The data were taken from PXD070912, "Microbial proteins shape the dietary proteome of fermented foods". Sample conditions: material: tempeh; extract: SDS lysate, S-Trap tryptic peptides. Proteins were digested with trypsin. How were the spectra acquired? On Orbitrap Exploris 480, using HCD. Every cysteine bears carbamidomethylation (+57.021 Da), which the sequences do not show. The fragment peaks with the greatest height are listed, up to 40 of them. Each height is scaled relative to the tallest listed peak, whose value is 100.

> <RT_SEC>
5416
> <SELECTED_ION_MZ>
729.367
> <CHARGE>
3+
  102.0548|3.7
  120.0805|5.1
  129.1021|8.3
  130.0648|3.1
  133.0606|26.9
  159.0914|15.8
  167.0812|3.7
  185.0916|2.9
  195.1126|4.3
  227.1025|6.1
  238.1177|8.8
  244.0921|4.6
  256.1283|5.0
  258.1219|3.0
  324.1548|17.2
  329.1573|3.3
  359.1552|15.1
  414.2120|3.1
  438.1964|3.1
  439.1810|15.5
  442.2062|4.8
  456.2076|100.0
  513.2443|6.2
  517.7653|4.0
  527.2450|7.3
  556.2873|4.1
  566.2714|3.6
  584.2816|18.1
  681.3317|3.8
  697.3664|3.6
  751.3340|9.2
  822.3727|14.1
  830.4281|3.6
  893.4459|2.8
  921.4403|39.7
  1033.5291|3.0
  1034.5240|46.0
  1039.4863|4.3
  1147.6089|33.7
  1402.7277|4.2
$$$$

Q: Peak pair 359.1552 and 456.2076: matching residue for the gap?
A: Gap: 97.0524 | Match: proline (P) | Residue mass: 97.0528

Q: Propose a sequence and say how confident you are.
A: AVDAQHEAVILPSAWAAPPEN
Probability correct: 0.99

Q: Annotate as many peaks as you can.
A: {"102.0548": "immonium E", "133.0606": "y1", "159.0914": "immonium W", "167.0812": "int. PS-H2O", "185.0916": "int. PS", "195.1126": "int. PP", "227.1025": "int. PE", "238.1177": "int. PSA-H2O", "244.0921": "y2-H2O", "256.1283": "int. PSA", "258.1219": "int. AW", "324.1548": "int. PPE", "329.1573": "int. AWA", "359.1552": "y3", "438.1964": "y4-H2O", "439.1810": "y4-NH3", "442.2062": "int. PSAW", "456.2076": "y4", "513.2443": "int. PSAWA", "517.7653": "b10++", "527.2450": "y5", "584.2816": "int. PSAWAA", "751.3340": "b7", "822.3727": "b8", "830.4281": "b16++", "893.4459": "a9", "921.4403": "b9", "1034.5240": "b10", "1039.4863": "y10", "1147.6089": "b11", "1402.7277": "b14"}